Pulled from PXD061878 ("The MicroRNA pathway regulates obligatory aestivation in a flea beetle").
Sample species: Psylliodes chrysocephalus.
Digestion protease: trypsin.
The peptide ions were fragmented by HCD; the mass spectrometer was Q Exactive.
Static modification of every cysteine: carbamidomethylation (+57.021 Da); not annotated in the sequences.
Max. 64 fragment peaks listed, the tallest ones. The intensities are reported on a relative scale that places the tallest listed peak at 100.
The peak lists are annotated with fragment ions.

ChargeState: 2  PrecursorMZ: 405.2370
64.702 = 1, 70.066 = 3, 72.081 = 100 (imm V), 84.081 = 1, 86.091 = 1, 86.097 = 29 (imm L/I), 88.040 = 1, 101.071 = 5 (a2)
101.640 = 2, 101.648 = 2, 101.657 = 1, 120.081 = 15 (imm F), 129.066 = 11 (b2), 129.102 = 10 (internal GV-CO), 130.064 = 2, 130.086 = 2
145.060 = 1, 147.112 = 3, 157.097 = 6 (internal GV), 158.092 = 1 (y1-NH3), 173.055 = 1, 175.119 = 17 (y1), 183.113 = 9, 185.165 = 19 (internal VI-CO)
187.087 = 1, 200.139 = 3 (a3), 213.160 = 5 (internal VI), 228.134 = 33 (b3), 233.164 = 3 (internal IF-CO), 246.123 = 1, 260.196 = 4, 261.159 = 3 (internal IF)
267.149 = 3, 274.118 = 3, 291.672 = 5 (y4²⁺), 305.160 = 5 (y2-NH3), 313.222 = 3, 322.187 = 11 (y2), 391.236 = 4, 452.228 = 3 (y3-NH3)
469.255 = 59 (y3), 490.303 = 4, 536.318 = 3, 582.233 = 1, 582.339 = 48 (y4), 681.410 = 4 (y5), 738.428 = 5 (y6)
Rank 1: AGVIFFR (confidence 99%)
Modified residues: none | Molecular formula: C40H60N10O8 | Calculated monoisotopic mass: 808.4596 Da | Precursor error: -0.1 ppm | Intensity explained: 87% | Backbone bonds with an ion: 6 of 6 | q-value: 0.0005 | From protein: Serine hydroxymethyltransferase (PSYICH_LOCUS1901, A0A9P0CFD9) | Residues: 284-290 | Taxon: Psylliodes chrysocephalus | Precursor neutral mass: 808.459 Da